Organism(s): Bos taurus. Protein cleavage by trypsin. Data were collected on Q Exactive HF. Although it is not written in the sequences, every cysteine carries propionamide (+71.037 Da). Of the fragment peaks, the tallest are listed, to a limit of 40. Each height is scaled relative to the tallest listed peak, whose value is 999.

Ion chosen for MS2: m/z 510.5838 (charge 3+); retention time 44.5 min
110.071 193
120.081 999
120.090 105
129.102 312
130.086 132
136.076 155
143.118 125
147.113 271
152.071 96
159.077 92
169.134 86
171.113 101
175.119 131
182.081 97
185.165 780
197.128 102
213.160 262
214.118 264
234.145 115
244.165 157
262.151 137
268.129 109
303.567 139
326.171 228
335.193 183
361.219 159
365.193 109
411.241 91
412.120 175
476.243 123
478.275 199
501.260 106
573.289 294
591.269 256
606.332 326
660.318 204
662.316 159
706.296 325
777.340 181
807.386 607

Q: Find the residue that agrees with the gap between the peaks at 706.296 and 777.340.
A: Difference 71.044, in line with alanine (A) (residue mass 71.037).

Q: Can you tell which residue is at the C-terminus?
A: Arginine, R.

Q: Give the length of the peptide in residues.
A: Residue count: 13.

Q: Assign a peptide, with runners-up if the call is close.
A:
* HVLQQFADN[Deamidated]DVSR (confidence 99%)

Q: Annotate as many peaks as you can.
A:
  110.071 immonium H
  120.081 immonium F
  175.119 y1
  262.151 y2
  361.219 y3
  476.243 y4
  478.275 b4
  591.269 y5
  606.332 b5
  706.296 y6
  777.340 y7

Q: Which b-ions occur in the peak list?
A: b4 and b5.

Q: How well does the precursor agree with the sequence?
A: The m/z calculates to 510.5829, so the error is +1.7 ppm.

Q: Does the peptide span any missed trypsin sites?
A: Missed sites: 0.